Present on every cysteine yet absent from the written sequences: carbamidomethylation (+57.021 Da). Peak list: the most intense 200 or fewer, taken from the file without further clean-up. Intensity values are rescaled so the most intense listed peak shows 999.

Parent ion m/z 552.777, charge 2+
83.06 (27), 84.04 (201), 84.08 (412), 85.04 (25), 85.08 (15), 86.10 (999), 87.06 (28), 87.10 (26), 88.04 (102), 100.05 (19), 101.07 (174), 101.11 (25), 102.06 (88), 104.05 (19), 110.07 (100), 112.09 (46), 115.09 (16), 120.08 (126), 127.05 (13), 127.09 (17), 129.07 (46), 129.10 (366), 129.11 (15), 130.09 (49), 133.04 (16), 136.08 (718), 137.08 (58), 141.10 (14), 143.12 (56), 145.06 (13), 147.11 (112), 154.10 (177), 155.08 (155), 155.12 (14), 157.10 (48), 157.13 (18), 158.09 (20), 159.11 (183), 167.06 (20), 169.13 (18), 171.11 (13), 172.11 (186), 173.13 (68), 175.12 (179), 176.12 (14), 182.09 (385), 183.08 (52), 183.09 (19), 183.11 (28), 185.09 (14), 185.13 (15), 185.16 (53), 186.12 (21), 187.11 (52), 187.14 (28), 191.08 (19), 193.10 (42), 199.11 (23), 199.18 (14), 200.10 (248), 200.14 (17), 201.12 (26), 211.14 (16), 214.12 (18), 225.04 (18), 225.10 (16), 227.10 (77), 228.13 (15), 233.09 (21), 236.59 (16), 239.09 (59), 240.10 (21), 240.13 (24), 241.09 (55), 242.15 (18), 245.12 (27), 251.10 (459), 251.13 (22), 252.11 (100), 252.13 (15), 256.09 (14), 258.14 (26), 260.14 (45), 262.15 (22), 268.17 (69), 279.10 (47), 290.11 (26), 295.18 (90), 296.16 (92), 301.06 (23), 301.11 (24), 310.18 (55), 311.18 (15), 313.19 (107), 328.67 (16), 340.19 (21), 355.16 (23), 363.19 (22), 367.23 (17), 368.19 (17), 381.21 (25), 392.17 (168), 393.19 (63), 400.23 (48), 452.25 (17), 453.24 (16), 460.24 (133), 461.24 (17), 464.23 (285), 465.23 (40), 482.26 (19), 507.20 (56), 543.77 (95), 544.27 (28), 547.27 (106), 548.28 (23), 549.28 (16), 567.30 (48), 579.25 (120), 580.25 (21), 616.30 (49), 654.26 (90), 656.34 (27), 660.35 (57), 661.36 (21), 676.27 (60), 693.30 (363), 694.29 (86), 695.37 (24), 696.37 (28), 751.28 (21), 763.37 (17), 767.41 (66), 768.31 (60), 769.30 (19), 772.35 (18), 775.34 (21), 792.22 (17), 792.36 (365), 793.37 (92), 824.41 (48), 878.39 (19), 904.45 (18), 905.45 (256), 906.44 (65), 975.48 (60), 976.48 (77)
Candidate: QAIVNDAMSR
Estimated confidence: 0.99
Runners-up: none
Modified residues: none
Formula: C44H77N15O16S
Calculated monoisotopic mass: 1103.5393 Da
Intensity explained: 45%
Precursor neutral mass: 1103.539 Da
Stretches of unproven order: none
Explained peaks:
- immonium Q-17, 84.04
- immonium L/I, 86.10
- immonium N, 87.06
- immonium L/I iso1, 87.10
- immonium D, 88.04
- a1, 101.07
- immonium M, 104.05
- immonium R-17, 112.09
- AI-28 internal, 157.13
- y1-17, 158.09
- a2, 172.11
- y1, 175.12
- y1 iso1, 176.12
- b2-18, 182.09
- b2-17, 183.08
- b2-18 iso1, 183.09
- AI internal, 185.13
- VN-28 internal, 186.12
- b2, 200.10
- VN internal, 214.12
- y2-17, 245.12
- y2, 262.15
- b3-18, 295.18
- b3-17, 296.16
- NDA internal, 301.11
- b3, 313.19
- y3, 393.19
- y4, 464.23
- p-18^2+, 543.77
- p-18^2+ iso1, 544.27
- y5, 579.25
- y5 iso1, 580.25
- y6-17, 676.27
- y6, 693.30
- y6 iso1, 694.29
- y7-17, 775.34
- y7, 792.36
- y7 iso1, 793.37
- y8, 905.45
- y9, 976.48

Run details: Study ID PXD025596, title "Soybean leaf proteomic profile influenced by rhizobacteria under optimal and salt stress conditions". The sample was obtained from Glycine max. Leaf protein extracted with a plant total protein kit after methanol/acetone washes, tryptic digestion, shotgun LC-MS/MS on Orbitrap, Mascot search against soybean RefSeq. Sample details: material: leaf; setting: growth chamber, vermiculite; time: 28 days after planting. Digestion of the proteins employed trypsin. The instrument in this experiment was Q Exactive HF.